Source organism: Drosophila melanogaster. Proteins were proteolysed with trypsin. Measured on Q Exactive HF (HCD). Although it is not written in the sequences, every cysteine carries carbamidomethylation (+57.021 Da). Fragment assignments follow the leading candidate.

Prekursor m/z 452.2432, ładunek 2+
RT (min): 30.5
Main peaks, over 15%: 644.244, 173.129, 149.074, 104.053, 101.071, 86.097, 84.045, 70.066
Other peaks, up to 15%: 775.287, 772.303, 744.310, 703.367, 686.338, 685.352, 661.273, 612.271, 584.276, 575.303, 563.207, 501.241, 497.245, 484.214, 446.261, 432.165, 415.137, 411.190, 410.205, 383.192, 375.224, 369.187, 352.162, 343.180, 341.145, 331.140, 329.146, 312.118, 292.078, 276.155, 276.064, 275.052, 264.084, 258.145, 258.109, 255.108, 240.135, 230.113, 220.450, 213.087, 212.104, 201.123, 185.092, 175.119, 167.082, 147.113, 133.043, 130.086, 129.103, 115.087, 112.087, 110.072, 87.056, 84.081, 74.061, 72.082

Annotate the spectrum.
147.113 y1 +K, 276.155 y2 +E, 375.224 y3 +V, 446.261 y4 +A, 575.303 y5 +E, 703.367 y6 +Q, 201.123 b2 +SL, 129.103 y1-H2O, 130.086 y1-NH3, 258.145 y2-H2O, 685.352 y6-H2O, 686.338 y6-NH3, 343.180 y6-H2O++, 173.129 a2, 329.146 int. QEA, 72.082 immonium V, 84.045 immonium E-H2O, 84.081 immonium K-NH3, 86.097 immonium L/I, 101.071 immonium Q

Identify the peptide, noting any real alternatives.
  SLQEAVEK [99%]

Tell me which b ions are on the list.
b2.

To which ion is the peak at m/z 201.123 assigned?
Identity of m/z 201.123: b2 - the first 2 residues (SL), charge 1+.